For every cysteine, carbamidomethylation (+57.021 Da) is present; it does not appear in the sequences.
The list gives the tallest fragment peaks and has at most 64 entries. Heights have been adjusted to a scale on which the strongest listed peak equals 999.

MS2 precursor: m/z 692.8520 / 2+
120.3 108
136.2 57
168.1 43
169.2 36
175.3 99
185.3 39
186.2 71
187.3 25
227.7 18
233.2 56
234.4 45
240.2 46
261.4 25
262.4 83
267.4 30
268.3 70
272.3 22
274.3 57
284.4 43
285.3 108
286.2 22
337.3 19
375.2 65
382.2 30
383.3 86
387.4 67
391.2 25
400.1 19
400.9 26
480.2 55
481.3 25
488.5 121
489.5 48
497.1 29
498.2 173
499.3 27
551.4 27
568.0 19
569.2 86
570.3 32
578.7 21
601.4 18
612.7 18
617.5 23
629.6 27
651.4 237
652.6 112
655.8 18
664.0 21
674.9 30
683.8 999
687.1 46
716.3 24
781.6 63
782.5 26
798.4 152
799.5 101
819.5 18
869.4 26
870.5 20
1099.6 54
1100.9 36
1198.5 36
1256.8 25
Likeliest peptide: AGGKSVPHPYESR (confidence 65%)
What each peak is: Y immonium (136.2) | b3-H2O (168.1) | y1 (175.3) | b3 (186.2) | y2 (262.4) | b5-H2O (383.3) | y3 (391.2) | b10 2+ (498.2) | y5 (651.4) | y5 13C (652.6) | parent-H2O 2+ (683.8) | y11 (1256.8)

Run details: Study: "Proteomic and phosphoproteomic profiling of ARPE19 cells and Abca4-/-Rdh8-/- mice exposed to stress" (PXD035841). Species in the dataset: Homo sapiens and Mus musculus. Sample details: genotype: Abca4-/-Rdh8-/- double knockout; material: retina. The peptides come from proteins digested with trypsin. The measurements used Orbitrap Fusion Lumos as the mass spectrometer and HCD for fragmentation. Fragments were measured at unit resolution, so match them within 0.5 m/z.